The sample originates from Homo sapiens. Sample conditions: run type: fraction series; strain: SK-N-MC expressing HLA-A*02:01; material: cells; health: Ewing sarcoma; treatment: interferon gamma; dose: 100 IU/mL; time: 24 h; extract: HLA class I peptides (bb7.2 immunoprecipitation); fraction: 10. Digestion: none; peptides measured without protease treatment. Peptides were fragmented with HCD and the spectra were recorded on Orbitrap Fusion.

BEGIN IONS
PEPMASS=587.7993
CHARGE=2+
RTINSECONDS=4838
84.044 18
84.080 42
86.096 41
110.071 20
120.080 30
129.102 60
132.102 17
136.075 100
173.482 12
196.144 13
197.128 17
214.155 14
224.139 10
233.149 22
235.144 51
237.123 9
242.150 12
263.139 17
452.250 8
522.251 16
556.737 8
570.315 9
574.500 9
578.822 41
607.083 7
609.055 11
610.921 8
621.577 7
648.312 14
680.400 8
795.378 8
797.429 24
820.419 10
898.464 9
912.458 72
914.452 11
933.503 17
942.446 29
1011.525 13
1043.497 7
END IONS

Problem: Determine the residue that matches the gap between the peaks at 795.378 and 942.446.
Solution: The spacing comes out at 147.068. That corresponds to phenylalanine (F), residue mass 147.068.

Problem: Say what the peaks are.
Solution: imm. Y at 136.075 | y7 at 912.458 | a2 at 235.144 | imm. L/I at 86.096 | imm. F at 120.080 | b7 at 942.446 | y6 at 797.429 | y2 at 233.149 | b2 at 263.139 | y1 at 132.102 | b8(2+) at 522.251 | b5 at 648.312 | y8 at 1011.525 | a7 at 914.452 | b6 at 795.378 | b8 at 1043.497

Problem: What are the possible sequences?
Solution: YVDNRFFTL (0.99)

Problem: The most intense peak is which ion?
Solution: m/z 136.075 is due to imm. Y, that is, the immonium ion of tyrosine.

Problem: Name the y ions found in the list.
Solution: y1, y2, y6, y7 and y8.

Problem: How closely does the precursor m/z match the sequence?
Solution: A theoretical m/z of 587.7982 puts the error at +1.9 ppm.

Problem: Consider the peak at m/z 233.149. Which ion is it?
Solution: The peak at m/z 233.149 is the ion y2, which here means the last 2 residues (TL), charge 1+.